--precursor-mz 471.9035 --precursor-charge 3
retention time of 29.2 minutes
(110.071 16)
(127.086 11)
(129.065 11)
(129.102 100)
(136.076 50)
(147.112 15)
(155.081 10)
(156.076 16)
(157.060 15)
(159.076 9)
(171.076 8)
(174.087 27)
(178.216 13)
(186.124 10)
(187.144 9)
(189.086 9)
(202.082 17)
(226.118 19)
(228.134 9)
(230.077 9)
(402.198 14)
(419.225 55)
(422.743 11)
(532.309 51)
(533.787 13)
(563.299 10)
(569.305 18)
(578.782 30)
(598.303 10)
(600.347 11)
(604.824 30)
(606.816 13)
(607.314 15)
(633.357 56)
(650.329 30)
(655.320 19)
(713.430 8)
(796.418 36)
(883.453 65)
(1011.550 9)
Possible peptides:
1. NSSNKSYTLNGTK [0.99]
PTMs: none
Elemental formula: C58H96N18O23
Precursor mass error: -0.6 ppm
Explained intensity: 67%
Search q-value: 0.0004
Protein: Glutaryl-CoA dehydrogenase, mitochondrial (GCDH, Q92947)
Position in protein: 198-210
Residues whose order the peaks leave open: N10-T12
Peak assignments:
- 129.10: y(1)-H2O
- 883.45: y(8)
- 633.36: y(6)
- 419.23: y(4)
- 532.31: y(5)
- 136.08: Imm-Y
- 796.42: y(7)
- 650.33: y(12)++
- 174.09: a(2)
- 202.08: b(2)
- 607.31: y(11)++ iso1
- 147.11: y(1)
- 402.20: y(4)-NH3
- 606.82: y(11)++
- 598.30: y(11)-NH3++
- 563.30: y(10)++
- 228.13: internal LN
- 159.08: internal GT
- 1011.55: y(9)

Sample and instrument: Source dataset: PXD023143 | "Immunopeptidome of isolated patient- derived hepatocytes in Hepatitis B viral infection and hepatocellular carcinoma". The sample comes from Homo sapiens. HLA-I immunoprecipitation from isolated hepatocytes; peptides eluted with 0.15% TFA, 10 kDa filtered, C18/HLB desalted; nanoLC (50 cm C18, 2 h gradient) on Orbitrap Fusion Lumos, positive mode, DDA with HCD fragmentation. Recorded for this sample: extract: HLA-I bound peptides (immunoprecipitation). Keep in mind that nobody digested this sample with a protease before measuring it. Instrument used: Orbitrap Fusion Lumos. Fragmentation used: HCD.